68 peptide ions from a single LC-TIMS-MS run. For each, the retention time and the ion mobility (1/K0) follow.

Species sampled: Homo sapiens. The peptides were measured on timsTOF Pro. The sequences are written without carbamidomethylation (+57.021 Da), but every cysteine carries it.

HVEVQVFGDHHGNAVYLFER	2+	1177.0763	57.4	1.326
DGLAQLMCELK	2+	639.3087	80.6	0.947
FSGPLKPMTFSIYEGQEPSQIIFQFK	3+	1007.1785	96.2	1.054
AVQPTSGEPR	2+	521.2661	16.9	0.820
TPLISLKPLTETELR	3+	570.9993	69.4	0.885
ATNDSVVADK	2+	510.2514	14.6	0.820
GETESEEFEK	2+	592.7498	22.6	0.865
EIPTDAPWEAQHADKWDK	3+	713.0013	49.0	0.942
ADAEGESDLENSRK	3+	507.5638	18.7	0.773
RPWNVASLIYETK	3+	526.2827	64.6	0.822
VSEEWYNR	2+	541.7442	33.3	0.847
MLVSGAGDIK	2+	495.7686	38.3	0.857
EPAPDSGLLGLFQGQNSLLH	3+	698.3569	98.4	0.967
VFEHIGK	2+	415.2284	21.3	0.783
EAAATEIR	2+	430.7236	17.3	0.783
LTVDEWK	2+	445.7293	41.8	0.786
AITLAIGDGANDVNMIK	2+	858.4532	71.4	1.101
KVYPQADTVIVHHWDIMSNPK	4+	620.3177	54.3	0.886
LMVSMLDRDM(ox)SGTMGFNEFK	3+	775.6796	73.0	0.937
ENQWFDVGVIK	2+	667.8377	72.4	0.949
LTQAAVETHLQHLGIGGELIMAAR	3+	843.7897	72.2	1.034
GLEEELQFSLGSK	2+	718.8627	70.7	0.985
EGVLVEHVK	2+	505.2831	25.7	0.855
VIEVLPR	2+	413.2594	43.3	0.773
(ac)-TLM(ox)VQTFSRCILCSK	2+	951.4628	55.4	1.132
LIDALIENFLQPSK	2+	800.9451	98.7	1.047
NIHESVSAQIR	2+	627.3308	26.9	0.928
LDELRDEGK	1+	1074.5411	18.9	1.217
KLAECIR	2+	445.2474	15.7	0.808
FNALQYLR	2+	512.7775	62.7	0.870
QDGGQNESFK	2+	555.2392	12.3	0.851
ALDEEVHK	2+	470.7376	15.5	0.797
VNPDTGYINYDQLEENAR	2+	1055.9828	59.1	1.207
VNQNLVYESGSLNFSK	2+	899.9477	58.3	1.107
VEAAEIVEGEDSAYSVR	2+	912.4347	56.2	1.107
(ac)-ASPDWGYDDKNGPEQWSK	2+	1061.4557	58.5	1.180
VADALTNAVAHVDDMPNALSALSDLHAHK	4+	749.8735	84.3	0.965
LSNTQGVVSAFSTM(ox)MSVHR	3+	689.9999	58.8	0.946
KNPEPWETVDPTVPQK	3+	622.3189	48.8	0.933
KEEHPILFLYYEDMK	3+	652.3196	67.5	0.847
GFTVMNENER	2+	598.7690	36.0	0.911
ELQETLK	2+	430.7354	25.4	0.800
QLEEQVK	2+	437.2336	17.1	0.807
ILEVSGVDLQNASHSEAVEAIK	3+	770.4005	63.8	1.039
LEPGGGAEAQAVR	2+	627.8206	28.3	0.896
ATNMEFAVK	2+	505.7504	37.8	0.826
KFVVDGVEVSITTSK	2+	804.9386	59.6	1.047
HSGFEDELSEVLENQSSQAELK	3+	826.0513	76.0	0.952
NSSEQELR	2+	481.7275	4.0	0.819
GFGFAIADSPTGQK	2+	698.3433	58.6	0.975
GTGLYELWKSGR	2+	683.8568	59.3	0.981
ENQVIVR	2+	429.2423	20.8	0.786
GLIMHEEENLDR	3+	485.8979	38.5	0.809
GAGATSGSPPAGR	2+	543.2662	12.3	0.822
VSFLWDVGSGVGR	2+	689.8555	76.7	0.974
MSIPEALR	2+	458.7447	49.1	0.809
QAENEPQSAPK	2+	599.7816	13.1	0.879
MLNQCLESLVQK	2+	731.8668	61.4	1.007
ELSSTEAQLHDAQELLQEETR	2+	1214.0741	70.3	1.294
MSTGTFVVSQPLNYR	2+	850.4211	62.3	1.102
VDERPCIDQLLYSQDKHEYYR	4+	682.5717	53.8	0.923
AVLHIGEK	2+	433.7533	23.0	0.813
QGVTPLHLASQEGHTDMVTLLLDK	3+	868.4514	75.9	1.022
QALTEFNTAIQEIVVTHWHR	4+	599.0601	85.4	0.845
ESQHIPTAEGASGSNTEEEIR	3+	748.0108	34.6	0.924
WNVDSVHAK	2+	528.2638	28.0	0.868
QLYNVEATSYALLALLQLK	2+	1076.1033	110.0	1.215
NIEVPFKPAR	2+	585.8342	42.6	0.896